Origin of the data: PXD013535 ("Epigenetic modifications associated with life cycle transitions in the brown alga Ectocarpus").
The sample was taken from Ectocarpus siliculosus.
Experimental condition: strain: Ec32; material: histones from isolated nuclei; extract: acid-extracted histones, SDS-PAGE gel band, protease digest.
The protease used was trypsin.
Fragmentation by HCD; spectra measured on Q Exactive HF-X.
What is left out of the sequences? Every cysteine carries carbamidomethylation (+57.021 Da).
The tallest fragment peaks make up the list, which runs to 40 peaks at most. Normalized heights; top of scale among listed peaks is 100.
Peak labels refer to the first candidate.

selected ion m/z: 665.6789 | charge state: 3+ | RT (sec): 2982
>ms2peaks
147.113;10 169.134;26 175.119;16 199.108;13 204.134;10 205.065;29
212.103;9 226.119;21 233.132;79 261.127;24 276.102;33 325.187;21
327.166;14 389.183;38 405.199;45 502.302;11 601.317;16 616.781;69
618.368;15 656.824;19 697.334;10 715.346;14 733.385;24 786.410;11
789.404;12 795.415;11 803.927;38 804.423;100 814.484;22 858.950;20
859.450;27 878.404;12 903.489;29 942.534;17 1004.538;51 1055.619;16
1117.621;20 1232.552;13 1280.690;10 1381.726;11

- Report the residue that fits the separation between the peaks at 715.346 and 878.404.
  Difference 163.058, in line with tyrosine (Y) (residue mass 163.063).

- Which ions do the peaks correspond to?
  147.113 -> y1 +K, 733.385 -> y7, 804.423 -> y8 +A, 903.489 -> y9 +V, 1004.538 -> y10 +T, 1117.621 -> y11 +L, 1280.690 -> y12 +Y, 1381.726 -> y13 +T, 803.927 -> y15^2 +PQ, 261.127 -> b2 +M(+15.99)I, 389.183 -> b3 +Q, 715.346 -> b6 +PQT, 878.404 -> b7 +Y, 786.410 -> y8-H2O, 795.415 -> y15-NH3^2, 858.950 -> y16-H2O^2, 859.450 -> y16-NH3^2, 325.187 -> b3-CH4SO, 697.334 -> b6-H2O, 233.132 -> a2, 226.119 -> int. QP, 327.166 -> int. PQT

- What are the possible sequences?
  M(+15.99)IQPQTYLTVADNTGAKK (prob. 99%)

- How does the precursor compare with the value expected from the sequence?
  Referenced to the computed m/z of 665.6787, the error is +0.3 ppm.